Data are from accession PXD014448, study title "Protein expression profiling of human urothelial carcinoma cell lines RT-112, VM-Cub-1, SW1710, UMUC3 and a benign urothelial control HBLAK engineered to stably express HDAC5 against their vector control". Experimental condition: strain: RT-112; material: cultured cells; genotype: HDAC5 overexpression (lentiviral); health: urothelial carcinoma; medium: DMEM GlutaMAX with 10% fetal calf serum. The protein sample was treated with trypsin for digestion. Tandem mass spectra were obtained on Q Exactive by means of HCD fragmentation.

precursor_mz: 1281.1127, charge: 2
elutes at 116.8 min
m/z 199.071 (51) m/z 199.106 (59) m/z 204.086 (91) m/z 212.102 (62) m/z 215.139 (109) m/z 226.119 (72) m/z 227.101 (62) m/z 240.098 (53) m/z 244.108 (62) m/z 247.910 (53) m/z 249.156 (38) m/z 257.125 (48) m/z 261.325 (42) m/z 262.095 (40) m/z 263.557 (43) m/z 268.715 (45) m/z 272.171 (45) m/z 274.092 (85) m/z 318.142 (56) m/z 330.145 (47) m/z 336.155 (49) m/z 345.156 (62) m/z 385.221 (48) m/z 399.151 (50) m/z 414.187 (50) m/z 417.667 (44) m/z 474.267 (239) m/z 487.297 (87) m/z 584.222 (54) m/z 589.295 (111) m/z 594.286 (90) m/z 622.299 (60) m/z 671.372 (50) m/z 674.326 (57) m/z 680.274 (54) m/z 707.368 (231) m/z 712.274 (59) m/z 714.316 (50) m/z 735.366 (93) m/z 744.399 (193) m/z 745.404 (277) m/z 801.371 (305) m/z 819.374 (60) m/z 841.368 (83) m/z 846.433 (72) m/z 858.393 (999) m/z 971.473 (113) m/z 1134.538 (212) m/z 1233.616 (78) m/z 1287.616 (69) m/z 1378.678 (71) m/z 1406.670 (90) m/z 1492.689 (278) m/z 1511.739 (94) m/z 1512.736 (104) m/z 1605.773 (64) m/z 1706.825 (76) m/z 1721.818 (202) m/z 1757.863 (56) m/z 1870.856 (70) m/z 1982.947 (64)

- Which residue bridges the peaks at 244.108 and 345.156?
  Here the gap is 101.048, a match for threonine (T) with its residue mass of 101.048.

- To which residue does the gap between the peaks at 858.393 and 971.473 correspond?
  The difference is 113.080, which corresponds to leucine or isoleucine (L/I), residue mass 113.084.

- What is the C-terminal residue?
  K, that is, lysine.

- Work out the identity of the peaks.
  474.267: y4, 589.295: y5 +D, 801.371: y7 +PD, 858.393: y8 +G, 971.473: y9 +I, 1134.538: y10 +Y, 1233.616: y11 +V, 1492.689: y14 +SGD, 1605.773: y15 +I, 1706.825: y16 +T, 1982.947: y18 +IY, 244.108: b2 +GW, 345.156: b3 +T, 385.221: y3-18, 841.368: y8-17, 674.326: b6-18, 215.139: internal TI, 257.125: internal QQ, 318.142: internal TSF-18, 336.155: internal TSF, 399.151: internal PDDA

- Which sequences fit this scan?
  GWTSFIYTISGDVYIGPDDAQQK [very high]

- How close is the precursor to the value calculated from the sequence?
  The calculated m/z is 1281.1134, so the error is -0.5 ppm.

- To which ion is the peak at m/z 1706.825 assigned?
  Peak at m/z 1706.825, assigned y16: the last 16 residues (TISGDVYIGPDDAQQK), charge 1+.

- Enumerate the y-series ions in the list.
  y4, y5, y7, y8, y9, y10, y11, y14, y15, y16 and y18.

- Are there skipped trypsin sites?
  Missed sites: 0.